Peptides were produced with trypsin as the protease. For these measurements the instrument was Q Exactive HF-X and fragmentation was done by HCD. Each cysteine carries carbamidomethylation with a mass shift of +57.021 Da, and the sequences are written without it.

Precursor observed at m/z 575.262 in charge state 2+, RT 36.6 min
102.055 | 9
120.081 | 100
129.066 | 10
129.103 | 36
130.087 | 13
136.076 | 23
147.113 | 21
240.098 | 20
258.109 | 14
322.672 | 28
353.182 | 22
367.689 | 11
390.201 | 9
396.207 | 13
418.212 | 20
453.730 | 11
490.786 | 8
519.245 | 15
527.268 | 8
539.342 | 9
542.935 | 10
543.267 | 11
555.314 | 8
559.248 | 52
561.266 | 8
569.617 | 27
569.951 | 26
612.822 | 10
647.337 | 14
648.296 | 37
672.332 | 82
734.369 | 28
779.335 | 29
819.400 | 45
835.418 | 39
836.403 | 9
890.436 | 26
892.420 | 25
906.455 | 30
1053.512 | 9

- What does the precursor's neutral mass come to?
  By the relation M = (m/z − 1.00728) × 2, M is 1148.509 Da.

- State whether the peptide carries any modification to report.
  No, nothing to report.

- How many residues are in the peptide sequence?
  Length: 9 residues.

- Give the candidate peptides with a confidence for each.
  EQLMSQEER
Probability: 0.99

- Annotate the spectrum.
  561.266: y4, 648.296: y5, 779.335: y6, 892.420: y7, 258.109: b2, 240.098: b2-H2O, 353.182: b3-H2O, 102.055: a1

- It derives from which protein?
  Guanine nucleotide-binding protein-like 1 (Gnl1, P36916), residues 142 to 150.

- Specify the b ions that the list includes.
  b2.